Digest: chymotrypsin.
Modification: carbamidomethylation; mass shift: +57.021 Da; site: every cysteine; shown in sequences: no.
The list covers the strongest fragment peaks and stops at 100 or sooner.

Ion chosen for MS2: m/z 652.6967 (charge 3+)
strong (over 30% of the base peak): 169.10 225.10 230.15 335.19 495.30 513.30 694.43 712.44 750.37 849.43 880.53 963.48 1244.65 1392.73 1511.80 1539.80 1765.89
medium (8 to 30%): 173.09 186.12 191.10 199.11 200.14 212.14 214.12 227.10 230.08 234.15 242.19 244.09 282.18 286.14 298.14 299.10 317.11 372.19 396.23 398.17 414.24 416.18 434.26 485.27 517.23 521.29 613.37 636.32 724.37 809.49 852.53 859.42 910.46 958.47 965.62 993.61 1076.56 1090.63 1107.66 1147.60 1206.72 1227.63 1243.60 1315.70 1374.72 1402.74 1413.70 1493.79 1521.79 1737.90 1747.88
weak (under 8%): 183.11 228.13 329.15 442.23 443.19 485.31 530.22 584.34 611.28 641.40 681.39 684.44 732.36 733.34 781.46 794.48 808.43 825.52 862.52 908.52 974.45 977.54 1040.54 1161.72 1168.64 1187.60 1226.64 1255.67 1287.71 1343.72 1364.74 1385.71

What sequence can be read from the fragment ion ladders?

The neutral mass is 1955.068 Da for the 3+ precursor at m/z 652.6967.

y series, reading in from the C-terminus, initial value water plus a proton (19.018):
y2 234.15: +215.13 = a gap, perhaps K + S
y3 335.19: +101.04 = T
y4 434.26: +99.07 = V
y5 521.29: +87.03 = S
y6 636.32: +115.03 = D
y7 750.37: +114.05 = N
y8 849.43: +99.06 = V
y9 963.48: +114.05 = N
y10 1076.56: +113.08 = L/I
y11 1147.60: +71.04 = A
y12 1244.65: +97.05 = P
y13 1343.72: +99.07 = V
Gap from the last y ion to MH+: 612.36 = an open gap

b ladder as read from the N-terminus, with a proton (1.007) as the base:
b2 200.14: +199.13 = a gap, perhaps A + K
b4 372.19: +172.05 = a gap, perhaps D + G
b5 485.27: +113.08 = L/I
b6 613.37: +128.10 = K
b7 712.44: +99.07 = V
b8 809.49: +97.05 = P
b9 880.53: +71.04 = A
b10 993.61: +113.08 = L/I
b11 1107.66: +114.05 = N
b12 1206.72: +99.06 = V

Partial sequence: [gap 199.13][gap 172.05]LKVPALNVNDSVT[gap 215.13]. L stands for leucine or isoleucine, which have the same mass.

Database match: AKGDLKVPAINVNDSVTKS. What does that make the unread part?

AK weighs 199.132, for the gap of 199.13.
GD weighs 172.048, for the gap of 172.05.
KS weighs 215.127, for the gap of 215.13.
The peptide's calculated mass is 1955.069 Da.

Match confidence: 99%
Peak assignments: 234.15 -> y2; 335.19 -> y3; 434.26 -> y4; 521.29 -> y5; 636.32 -> y6; 750.37 -> y7; 849.43 -> y8; 963.48 -> y9; 1076.56 -> y10; 1147.60 -> y11; 1244.65 -> y12; 1343.72 -> y13; 200.14 -> b2; 372.19 -> b4; 485.27 -> b5; 613.37 -> b6; 712.44 -> b7; 809.49 -> b8; 880.53 -> b9; 993.61 -> b10; 1107.66 -> b11; 1206.72 -> b12; 733.34 -> y7-NH3; 1226.64 -> y12-H2O; 1227.63 -> y12-NH3; 183.11 -> b2-NH3; 694.43 -> b7-H2O; 862.52 -> b9-H2O; 1090.63 -> b11-NH3; 684.44 -> a7; 852.53 -> a9; 965.62 -> a10; 169.10 -> int(PA); 186.12 -> int(KG); 212.14 -> int(TK-H2O); 214.12 -> int(NV); 228.13 -> int(IN); 230.08 -> int(ND); 230.15 -> int(TK); 242.19 -> int(LK); 282.18 -> int(PAI); 286.14 -> int(GDL); 299.10 -> int(NDS-H2O); 317.11 -> int(NDS); 329.15 -> int(VND); 396.23 -> int(PAIN); 414.24 -> int(KGDL); 416.18 -> int(VNDS); 443.19 -> int(NVND); 495.30 -> int(PAINV)